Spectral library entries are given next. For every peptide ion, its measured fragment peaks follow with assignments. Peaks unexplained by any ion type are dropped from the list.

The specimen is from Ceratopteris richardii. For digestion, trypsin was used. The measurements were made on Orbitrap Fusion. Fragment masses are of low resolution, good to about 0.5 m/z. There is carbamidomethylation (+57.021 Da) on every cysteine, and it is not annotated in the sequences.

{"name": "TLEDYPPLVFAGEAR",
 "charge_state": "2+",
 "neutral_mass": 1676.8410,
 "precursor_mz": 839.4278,
 "peak_list": [[503.40, 550, "y5"], [528.83, 1671, "y10²⁺"], [594.36, 895, "a5"], [604.22, 1556, "b5-H2O"], [622.30, 2061, "b5"], [623.14, 448, "b5 isotope"], [650.32, 1912, "y6"], [651.28, 870, "y6 isotope"], [749.41, 909, "y7"], [830.51, 3894, "precursor-H2O²⁺"], [959.66, 867, "y9"], [1028.46, 707, "b9"], [1056.58, 10000, "y10"], [1057.62, 4751, "y10 isotope"], [1219.58, 648, "y11"], [1220.68, 533, "y11 isotope"], [1334.64, 895, "y12"]]}
P(correct): 99%

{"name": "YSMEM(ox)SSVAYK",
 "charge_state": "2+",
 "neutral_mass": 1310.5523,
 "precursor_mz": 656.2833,
 "peak_list": [[251.04, 906, "b2"], [381.18, 920, "y3"], [382.11, 1095, "b3"], [531.17, 5674, "y9²⁺"], [567.17, 817, "y5"], [647.62, 10000, "precursor-H2O²⁺"], [801.27, 977, "y7"], [930.25, 4136, "y8"], [1002.23, 781, "b9"], [1148.31, 1039, "y10"]]}
P(correct): 99%

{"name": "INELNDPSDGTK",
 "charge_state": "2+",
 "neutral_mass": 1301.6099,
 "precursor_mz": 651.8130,
 "peak_list": [[442.13, 547, "a4"], [452.04, 8945, "b4-H2O"], [470.05, 2712, "b4"], [556.10, 638, "a5"], [566.14, 520, "b5-H2O"], [584.06, 1617, "b5"], [603.95, 4978, "y6"], [642.96, 10000, "precursor-H2O²⁺"], [682.09, 2047, "b6-NH3"], [699.00, 2125, "b6"], [719.05, 2822, "y7"], [779.24, 1295, "b7-NH3"], [796.29, 968, "b7"], [833.35, 1823, "y8"], [946.14, 1628, "y9"], [947.11, 445, "y9 isotope"], [998.15, 867, "b9"], [1075.33, 2202, "y10"], [1156.28, 747, "b11"], [1157.14, 674, "b11 isotope"]]}
P(correct): 99%

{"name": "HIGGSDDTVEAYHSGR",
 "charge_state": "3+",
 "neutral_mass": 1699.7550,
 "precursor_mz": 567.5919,
 "peak_list": [[251.14, 831, "b2"], [319.08, 568, "y3"], [456.22, 522, "y4"], [510.37, 1168, "y9²⁺"], [541.55, 845, "b11²⁺"], [690.13, 903, "y6"], [697.16, 1074, "y13²⁺"], [725.77, 10000, "y14²⁺"], [782.23, 1478, "y15²⁺"], [819.20, 2634, "y7"], [820.15, 1538, "y7 isotope"]]}
P(correct): 99%

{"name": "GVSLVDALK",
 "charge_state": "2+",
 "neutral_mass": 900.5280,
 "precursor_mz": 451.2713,
 "peak_list": [[147.10, 202, "y1"], [157.00, 1333, "b2"], [244.16, 612, "b3"], [331.32, 356, "y3"], [339.21, 1147, "b4-H2O"], [357.15, 802, "b4"], [373.30, 1490, "y7²⁺"], [438.24, 452, "b5-H2O"], [442.43, 10000, "precursor-H2O²⁺"], [545.27, 2839, "y5"], [546.27, 665, "y5 isotope"], [658.40, 1046, "y6"], [659.41, 438, "y6 isotope"], [745.42, 9521, "y7"], [746.42, 3604, "y7 isotope"], [755.38, 764, "b8"], [756.49, 292, "b8 isotope"]]}
P(correct): 99%